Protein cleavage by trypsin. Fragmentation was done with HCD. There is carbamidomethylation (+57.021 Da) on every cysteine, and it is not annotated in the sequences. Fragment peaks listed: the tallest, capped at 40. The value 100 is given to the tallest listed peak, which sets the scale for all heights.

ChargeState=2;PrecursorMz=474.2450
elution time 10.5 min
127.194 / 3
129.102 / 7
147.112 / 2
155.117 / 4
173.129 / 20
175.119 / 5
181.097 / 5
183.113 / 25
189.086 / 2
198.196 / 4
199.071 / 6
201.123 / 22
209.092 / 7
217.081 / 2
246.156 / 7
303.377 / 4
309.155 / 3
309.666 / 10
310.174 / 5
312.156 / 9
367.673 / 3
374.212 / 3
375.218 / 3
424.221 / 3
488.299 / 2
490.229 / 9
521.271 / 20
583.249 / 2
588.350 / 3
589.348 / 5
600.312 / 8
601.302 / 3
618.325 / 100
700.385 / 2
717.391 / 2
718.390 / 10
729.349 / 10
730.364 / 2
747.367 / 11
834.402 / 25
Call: LSEPPNYK
Certainty: high
Mods: none
Error: -0.6 ppm
Intensity explained: 75%
Bond coverage: 7 of 7
Observed mass: 946.475 Da
Order not shown by the fragments: none
Marked peaks: 147.112 y1 +K; 310.174 y2 +Y; 424.221 y3 +N; 521.271 y4 +P; 618.325 y5 +P; 309.666 y5²⁺; 747.367 y6 +E; 834.402 y7 +S; 201.123 b2 +LS; 129.102 y1-H2O; 601.302 y5-NH3; 729.349 y6-H2O; 183.113 b2-H2O; 312.156 b3-H2O; 173.129 a2; 189.086 internal SE-CO; 199.071 internal SE-H2O; 217.081 internal SE; 309.155 internal PPN